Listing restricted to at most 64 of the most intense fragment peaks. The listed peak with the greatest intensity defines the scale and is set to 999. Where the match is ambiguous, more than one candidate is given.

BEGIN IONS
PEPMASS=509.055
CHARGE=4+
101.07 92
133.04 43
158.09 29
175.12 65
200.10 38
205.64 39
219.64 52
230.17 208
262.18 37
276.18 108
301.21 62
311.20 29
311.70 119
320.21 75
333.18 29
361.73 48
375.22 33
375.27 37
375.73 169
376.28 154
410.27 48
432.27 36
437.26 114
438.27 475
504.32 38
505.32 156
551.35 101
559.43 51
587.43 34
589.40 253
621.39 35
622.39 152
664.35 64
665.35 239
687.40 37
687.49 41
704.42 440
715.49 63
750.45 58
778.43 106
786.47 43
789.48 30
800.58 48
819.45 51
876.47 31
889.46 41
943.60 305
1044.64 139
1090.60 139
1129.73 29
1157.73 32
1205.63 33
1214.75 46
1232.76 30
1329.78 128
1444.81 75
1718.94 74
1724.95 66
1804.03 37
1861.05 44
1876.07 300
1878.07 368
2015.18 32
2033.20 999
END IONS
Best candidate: [TMT6plex]-K[TMT6plex]IQDLSDNREK[TMT6plex] - 85%; alternatively something unlisted - 15%
PTMs: a TMT 6/10/11-plex tag on the N-terminus, a TMT 6/10/11-plex tag on K1 and a TMT 6/10/11-plex tag on K11
Share of listed intensity explained: 31%
From protein: Kinetochore protein Nuf2 (NUF2, Q9BZD4)
Residues: 299-309
Precursor neutral mass: 2032.191 Da
Order taken from the database: I2-Q3, L5-R9
Peak assignments:
ion	m/z
y1	376.28
y2	505.32
y7	1090.60
y8	1205.63
b1	587.43
b4	943.60
a1	559.43
a3	800.58
parent	2033.20
immonium Q	101.07
tag ion	230.17

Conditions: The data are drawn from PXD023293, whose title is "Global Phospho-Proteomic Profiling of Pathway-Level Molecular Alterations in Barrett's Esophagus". The specimen is from Homo sapiens. Sample conditions: material: esophageal biopsy; multiplexed: Barrett's esophagus, paired adjacent normal and non-Barrett's control biopsies. Digestion of the proteins employed trypsin. Source instrument: Q Exactive HF-X. These are deconvoluted peaks, so an ion of higher charge, the precursor included, can appear at its 1+ m/z.